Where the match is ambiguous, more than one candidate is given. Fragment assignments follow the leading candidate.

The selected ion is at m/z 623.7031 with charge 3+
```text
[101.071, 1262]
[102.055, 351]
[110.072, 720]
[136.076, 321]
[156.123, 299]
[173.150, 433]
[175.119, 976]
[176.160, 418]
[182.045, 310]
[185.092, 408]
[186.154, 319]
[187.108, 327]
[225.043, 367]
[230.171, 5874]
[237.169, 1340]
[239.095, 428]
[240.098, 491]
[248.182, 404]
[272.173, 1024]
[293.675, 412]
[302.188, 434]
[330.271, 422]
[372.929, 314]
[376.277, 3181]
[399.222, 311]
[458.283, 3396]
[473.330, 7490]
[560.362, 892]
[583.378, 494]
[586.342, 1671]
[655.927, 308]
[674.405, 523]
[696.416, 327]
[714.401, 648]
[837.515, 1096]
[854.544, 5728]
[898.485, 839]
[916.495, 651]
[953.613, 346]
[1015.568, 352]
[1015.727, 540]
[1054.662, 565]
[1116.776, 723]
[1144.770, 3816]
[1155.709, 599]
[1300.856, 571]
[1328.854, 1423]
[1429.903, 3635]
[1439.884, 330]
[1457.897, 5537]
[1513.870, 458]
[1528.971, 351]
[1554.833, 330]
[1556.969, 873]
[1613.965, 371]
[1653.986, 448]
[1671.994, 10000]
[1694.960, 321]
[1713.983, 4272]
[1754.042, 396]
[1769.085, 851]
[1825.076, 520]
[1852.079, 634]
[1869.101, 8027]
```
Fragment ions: 175.119 = y1, 272.173 = y2, 854.544 = y5, 953.613 = y6, 1054.662 = y7, 1155.709 = y8, 458.283 = b1, 586.342 = b2, 293.675 = b2++, 714.401 = b3, 916.495 = b5, 1015.568 = b6, 837.515 = y5-NH3, 399.222 = b4-H2O++, 898.485 = b5-H2O, 1869.101 = parent, 583.378 = int(PQK[TMT6plex]), 101.071 = imm. Q, 230.171 = whole tag
Peptide call: [TMT6plex]-K[Succinyl]QQTTVPQK[TMT6plex]PR
Probability: 0.90
Other possibilities: none
PTMs: a TMT 6/10/11-plex tag on the N-terminus, succinylation on K1 and a TMT 6/10/11-plex tag on K9
Chemical formula: C76[13C]8H143N21[15N]2O24
Calculated mass: 1868.0885 Da
Precursor mass error: -0.6 ppm
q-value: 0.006
Protein match: Polymerase delta-interacting protein 3 (POLDIP3, Q9BY77)
Position in protein: 102-112
Protein's organism: Homo sapiens

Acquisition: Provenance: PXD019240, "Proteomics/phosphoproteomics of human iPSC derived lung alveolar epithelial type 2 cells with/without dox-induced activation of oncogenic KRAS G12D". Origin (species): Homo sapiens. Conditions of this sample: strain: iPSC line with NKX2-1 GFP and SFTPC tdTomato reporters; material: iPSC-derived alveolar epithelial type 2 cells; genotype: doxycycline-inducible KRAS G12D in AAVS1; extract: whole proteome; tmt mix: doxycycline vs vehicle. Peptides were generated by digestion with trypsin. Recorded on Q Exactive HF-X. Fragments with a clear isotope pattern were recalculated as singly charged ions.